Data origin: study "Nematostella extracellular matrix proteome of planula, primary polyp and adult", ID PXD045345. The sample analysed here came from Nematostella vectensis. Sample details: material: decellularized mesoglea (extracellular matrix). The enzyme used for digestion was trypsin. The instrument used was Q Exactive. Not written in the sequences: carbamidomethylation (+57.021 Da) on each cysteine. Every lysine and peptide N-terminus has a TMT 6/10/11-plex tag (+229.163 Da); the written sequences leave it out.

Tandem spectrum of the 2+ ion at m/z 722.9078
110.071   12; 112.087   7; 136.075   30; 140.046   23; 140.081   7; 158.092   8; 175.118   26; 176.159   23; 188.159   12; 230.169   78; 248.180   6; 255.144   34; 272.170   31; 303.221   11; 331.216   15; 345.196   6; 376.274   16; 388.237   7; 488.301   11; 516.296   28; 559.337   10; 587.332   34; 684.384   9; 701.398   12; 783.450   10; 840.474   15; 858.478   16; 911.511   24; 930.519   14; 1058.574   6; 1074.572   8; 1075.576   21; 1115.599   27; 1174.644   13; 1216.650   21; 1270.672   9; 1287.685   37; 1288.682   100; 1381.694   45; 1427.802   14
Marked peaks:
230.17	tag ion
255.14	y2-NH3
587.33	b4
272.17	y2
136.08	imm. Y
516.30	b3
175.12	y1
911.51	b8
858.48	y8
331.22	b1
840.47	b7
303.22	a1
488.30	a3
783.45	b6
559.34	a4
684.38	b5
1074.57	b9
158.09	y1-NH3
388.24	b2
112.09	imm. R-NH3
Putative IDs:
  TGQAPVGAYVPR, probability 99%
Molecular formula: C62[13C]4H106N17[15N]O18; Calculated mass: 1443.8037 Da; Precursor mass error: -1.8 ppm; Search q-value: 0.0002; Neutral mass: 1443.801 Da; Order taken from the database: none